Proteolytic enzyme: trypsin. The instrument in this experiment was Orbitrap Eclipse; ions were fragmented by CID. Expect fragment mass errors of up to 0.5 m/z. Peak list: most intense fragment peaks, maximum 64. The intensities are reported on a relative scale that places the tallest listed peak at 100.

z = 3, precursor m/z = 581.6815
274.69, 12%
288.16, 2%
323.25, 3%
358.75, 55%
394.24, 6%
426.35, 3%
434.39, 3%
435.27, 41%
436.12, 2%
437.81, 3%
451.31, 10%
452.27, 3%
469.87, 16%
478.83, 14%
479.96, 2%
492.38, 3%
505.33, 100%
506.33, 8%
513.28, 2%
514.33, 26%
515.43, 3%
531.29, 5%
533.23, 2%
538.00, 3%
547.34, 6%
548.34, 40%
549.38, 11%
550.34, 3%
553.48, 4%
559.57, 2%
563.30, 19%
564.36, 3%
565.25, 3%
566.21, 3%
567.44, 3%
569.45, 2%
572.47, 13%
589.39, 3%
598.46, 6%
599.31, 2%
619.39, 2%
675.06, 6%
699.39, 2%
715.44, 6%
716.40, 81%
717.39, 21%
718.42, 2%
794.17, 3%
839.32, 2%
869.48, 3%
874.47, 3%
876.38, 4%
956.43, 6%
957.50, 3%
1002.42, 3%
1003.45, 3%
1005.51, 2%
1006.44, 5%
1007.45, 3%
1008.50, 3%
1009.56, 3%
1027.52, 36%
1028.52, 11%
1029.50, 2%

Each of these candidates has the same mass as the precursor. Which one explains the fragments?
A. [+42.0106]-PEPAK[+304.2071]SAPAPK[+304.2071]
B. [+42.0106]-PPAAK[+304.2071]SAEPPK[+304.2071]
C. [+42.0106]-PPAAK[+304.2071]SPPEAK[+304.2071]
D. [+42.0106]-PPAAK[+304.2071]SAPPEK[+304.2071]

A = [+42.0106]-PEPAK[+304.2071]SAPAPK[+304.2071].

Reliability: 99%
Peak assignments: 274.69 = y2++, 358.75 = y4++, 394.24 = y5++, 435.27 = b5++, 437.81 = y6++, 451.31 = y1, 452.27 = y1 isotope, 469.87 = b6-H2O++, 478.83 = b6++, 505.33 = b7-H2O++, 514.33 = b7++, 531.29 = y2-NH3, 548.34 = y2, 549.38 = y2 isotope, 563.30 = b8++, 598.46 = b9++, 619.39 = y3, 699.39 = y4-NH3, 716.40 = y4, 717.39 = y4 isotope, 869.48 = b5, 874.47 = y6, 956.43 = b6, 957.50 = b6 isotope, 1009.56 = b7-H2O, 1027.52 = b7, 1028.52 = b7 isotope